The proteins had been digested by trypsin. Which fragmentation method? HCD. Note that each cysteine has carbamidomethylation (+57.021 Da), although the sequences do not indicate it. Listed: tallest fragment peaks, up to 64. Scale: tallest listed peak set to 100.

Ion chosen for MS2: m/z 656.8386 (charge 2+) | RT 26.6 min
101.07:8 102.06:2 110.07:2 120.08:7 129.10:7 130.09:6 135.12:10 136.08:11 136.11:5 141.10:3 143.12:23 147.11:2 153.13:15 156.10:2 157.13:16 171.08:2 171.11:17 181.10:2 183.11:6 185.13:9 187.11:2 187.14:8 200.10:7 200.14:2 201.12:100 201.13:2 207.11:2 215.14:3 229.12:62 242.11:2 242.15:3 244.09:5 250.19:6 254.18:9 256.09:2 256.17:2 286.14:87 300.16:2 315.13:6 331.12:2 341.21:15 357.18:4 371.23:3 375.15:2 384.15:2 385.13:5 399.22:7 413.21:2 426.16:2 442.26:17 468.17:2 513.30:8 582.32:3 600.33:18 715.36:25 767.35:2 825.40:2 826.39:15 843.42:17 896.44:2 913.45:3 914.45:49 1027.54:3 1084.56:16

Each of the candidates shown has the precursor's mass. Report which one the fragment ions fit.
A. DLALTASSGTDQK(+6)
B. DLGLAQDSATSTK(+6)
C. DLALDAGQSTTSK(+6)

Option B, DLGLAQDSATSTK(+6).

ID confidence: secure, 99%
What each peak is: Imm-Q (101.07) | y(1)-H2O (135.12) | y(1)-NH3 (136.11) | internal-LG-CO (143.12) | y(1) (153.13) | internal-LA-CO (157.13) | internal-LG (171.11) | internal-LA (185.13) | internal-AQ (200.10) | a(2) (201.12) | b(2) (229.12) | internal-GLA (242.15) | internal-QD (244.09) | y(2) (254.18) | b(3) (286.14) | internal-AQD (315.13) | internal-QDS (331.12) | y(3) (341.21) | a(4) (371.23) | internal-DSAT (375.15) | b(4) (399.22) | y(8)-H2O++ (413.21) | y(4) (442.26) | y(5) (513.30) | y(6)-H2O (582.32) | y(6) (600.33) | y(7) (715.36) | y(8)-H2O (825.40) | y(8)-NH3 (826.39) | y(8) (843.42) | y(9)-H2O (896.44) | y(9) (914.45) | y(10) (1027.54) | y(11) (1084.56)